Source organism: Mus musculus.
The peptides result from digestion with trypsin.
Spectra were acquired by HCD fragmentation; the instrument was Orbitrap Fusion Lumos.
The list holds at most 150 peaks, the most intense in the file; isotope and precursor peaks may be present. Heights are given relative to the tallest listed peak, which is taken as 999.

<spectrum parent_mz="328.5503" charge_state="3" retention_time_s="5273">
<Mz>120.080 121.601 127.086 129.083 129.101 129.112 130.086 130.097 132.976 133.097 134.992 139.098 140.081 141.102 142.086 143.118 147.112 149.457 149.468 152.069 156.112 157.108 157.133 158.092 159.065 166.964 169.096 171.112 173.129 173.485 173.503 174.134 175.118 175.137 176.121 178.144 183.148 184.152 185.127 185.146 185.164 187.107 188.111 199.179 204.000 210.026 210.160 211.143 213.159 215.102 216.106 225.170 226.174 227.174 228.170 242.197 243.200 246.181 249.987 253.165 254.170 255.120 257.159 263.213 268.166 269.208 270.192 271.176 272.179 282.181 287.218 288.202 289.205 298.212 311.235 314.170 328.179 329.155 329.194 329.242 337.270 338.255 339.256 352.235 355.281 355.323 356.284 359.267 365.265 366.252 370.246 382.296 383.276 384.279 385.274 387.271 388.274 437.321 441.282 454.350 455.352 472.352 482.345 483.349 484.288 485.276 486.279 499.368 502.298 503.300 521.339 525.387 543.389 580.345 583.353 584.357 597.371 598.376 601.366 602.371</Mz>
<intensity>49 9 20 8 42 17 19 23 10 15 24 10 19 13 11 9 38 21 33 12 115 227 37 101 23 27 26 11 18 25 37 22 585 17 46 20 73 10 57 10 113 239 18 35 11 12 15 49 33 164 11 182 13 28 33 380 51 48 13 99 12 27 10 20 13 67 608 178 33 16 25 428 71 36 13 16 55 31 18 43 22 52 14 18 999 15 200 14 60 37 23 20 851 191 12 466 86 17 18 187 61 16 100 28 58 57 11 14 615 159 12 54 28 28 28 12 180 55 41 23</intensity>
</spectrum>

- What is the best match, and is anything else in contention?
  RLIVDVIR (prob. 0.99)

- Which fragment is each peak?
  b2-NH3 2+ (127.086), a1 (129.112), y1-H2O (157.108), y1-NH3 (158.092), y1 (175.118), y1 isotope (176.121), IV-CO internal (185.164), VD-CO internal (187.107), VD-CO internal isotope (188.111), LI-CO internal (199.179), IV internal (213.159), VD internal (215.102), VD internal isotope (216.106), LI internal (227.174), a2 (242.197), a2 isotope (243.200), b2-NH3 (253.165), b2-NH3 isotope (254.170), b2 (270.192), y2-NH3 (271.176), y2-NH3 isotope (272.179), y2 (288.202), y2 isotope (289.205), VDV internal (314.170), a3 (355.281), a3 isotope (356.284), b3-H2O (365.265), b3-NH3 (366.252), y3-NH3 (370.246), b3 (383.276), b3 isotope (384.279), y3 (387.271), y3 isotope (388.274), a4 (454.350), a4 isotope (455.352), b4 (482.345), b4 isotope (483.349), y4-H2O (484.288), y4-NH3 (485.276), y4-NH3 isotope (486.279), y4 (502.298), y4 isotope (503.300), b5-NH3 (580.345), y5-H2O (583.353), y5-H2O isotope (584.357), b5 (597.371), b5 isotope (598.376), y5 (601.366), y5 isotope (602.371)

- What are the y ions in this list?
  y1, y2, y3, y4 and y5.

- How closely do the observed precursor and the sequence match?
  +0.3 ppm, based on a calculated m/z of 328.5502.

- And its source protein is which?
  Ras GTPase-activating-like protein IQGAP1 (Iqgap1, Q9JKF1), residues 1390 to 1397.